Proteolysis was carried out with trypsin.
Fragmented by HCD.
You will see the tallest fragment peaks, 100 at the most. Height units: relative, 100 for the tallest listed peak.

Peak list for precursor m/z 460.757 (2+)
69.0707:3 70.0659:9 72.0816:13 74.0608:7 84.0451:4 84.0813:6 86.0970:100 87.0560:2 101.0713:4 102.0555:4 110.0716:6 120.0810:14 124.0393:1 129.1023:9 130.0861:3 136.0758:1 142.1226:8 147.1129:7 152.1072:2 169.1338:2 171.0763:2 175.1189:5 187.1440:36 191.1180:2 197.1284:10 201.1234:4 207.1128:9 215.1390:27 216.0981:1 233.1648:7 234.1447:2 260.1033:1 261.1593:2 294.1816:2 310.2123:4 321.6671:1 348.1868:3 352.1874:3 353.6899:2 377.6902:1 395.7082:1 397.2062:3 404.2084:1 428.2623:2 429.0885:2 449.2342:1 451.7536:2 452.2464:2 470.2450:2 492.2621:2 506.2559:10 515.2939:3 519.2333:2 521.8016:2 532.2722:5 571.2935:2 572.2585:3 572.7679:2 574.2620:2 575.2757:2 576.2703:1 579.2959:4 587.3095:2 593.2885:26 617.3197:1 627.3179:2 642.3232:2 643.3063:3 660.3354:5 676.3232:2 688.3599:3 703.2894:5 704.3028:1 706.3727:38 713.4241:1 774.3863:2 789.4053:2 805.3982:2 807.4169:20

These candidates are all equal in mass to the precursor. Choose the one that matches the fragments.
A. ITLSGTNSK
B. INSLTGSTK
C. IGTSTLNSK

(A)
The counts of b and y ions that match are 10 for A, 4 for B and 6 for C.

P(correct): 99%
Interpreted peaks: 147.1129 [y1], 234.1447 [y2], 348.1868 [y3], 449.2342 [y4], 506.2559 [y5], 593.2885 [y6], 706.3727 [y7], 353.6899 [y7^2], 807.4169 [y8], 215.1390 [b2], 129.1023 [y1-H2O], 130.0861 [y1-NH3], 575.2757 [y6-H2O], 688.3599 [y7-H2O], 789.4053 [y8-H2O], 197.1284 [b2-H2O], 310.2123 [b3-H2O], 187.1440 [a2], 451.7536 [precursor-H2O^2], 452.2464 [precursor-NH3^2], 201.1234 [int(LS)], 216.0981 [int(TN)], 74.0608 [imm T], 84.0813 [imm K-NH3], 86.0970 [imm L/I], 87.0560 [imm N]